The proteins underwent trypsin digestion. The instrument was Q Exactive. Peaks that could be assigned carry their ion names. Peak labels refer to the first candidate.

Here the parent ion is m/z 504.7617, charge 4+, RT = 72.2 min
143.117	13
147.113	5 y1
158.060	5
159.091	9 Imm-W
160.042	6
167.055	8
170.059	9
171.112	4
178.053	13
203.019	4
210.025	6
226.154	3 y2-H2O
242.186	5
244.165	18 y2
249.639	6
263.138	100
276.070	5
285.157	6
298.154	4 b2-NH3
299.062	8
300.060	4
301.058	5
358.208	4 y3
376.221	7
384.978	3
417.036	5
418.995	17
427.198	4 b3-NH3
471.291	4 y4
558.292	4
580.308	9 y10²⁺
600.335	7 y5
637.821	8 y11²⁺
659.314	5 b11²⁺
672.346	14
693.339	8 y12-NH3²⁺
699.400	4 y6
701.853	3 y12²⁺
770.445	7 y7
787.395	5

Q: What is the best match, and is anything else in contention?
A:
- WKEVAQDC(cam)TKAVELNPK, 99%